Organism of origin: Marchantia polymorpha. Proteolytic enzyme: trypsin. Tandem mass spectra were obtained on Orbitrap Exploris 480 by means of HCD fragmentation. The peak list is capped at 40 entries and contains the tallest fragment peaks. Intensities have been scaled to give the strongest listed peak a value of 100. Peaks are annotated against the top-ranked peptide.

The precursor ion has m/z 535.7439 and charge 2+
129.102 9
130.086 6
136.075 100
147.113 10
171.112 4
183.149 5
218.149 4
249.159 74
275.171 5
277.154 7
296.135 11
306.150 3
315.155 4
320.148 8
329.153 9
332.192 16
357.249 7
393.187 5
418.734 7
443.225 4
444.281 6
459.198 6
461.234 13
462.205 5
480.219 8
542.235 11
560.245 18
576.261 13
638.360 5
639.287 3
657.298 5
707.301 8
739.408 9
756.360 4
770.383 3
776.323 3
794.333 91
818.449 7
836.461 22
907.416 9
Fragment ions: y1-H2O (129.102); y1-NH3 (130.086); imm. Y (136.075); y1 (147.113); y2 (218.149); a2 (249.159); y3 (275.171); b2 (277.154); y4 (332.192); y5-H2O (443.225); y5 (461.234); y6 (576.261); y7 (707.301); y8-H2O (776.323); y8 (794.333); y9 (907.416)
Match: YISMDEGGAK
Match confidence: 0.99
Formula: C45H71N11O17S
Calculated monoisotopic mass: 1069.4750 Da
Mass error: -1.6 ppm
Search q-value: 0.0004
Neutral mass: 1069.473 Da
Probable second peptide in the scan: TGHYTPIPTGHSPLK, 3+, precursor 535.95. Ions: b3 (296.135); y3 (357.249); y4 (444.281); b4 (459.198); b5 (560.245); y6 (638.360); b6 (657.298); y7 (739.408); b7 (770.383); y8 (836.461)